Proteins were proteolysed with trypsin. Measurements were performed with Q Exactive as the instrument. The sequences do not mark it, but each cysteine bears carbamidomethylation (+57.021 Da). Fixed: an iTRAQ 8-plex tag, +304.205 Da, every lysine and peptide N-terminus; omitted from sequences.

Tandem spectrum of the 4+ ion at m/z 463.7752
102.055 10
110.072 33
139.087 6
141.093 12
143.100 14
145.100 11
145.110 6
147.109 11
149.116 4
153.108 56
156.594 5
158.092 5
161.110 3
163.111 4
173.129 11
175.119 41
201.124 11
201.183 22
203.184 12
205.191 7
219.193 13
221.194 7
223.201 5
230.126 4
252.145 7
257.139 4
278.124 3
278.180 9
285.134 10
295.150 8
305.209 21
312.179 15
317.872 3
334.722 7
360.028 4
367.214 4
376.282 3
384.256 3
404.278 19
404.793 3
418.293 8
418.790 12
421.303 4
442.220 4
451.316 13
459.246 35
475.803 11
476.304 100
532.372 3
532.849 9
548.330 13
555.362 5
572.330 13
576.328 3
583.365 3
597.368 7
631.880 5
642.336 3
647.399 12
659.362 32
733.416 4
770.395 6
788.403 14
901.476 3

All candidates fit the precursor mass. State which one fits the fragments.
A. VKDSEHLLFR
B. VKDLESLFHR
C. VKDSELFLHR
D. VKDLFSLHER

Choose B, VKDLESLFHR.

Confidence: confident
Annotated peaks:
Imm-E	102.06
Imm-H	110.07
y2²⁺	156.59
y1-NH3	158.09
int(SL-CO)	173.13
y1	175.12
int(SL)	201.12
y3²⁺	230.13
int(FH-CO)	257.14
int(FH)	285.13
y2-NH3	295.15
y2	312.18
a1	376.28
b1	404.28
b2²⁺	418.79
y3-NH3	442.22
y3	459.25
b3²⁺	476.30
b4²⁺	532.85
int(KD)	548.33
y4	572.33
b5²⁺	597.37
b6-H2O²⁺	631.88
y5-NH3	642.34
y5	659.36
y6-H2O	770.40
y6	788.40
y7	901.48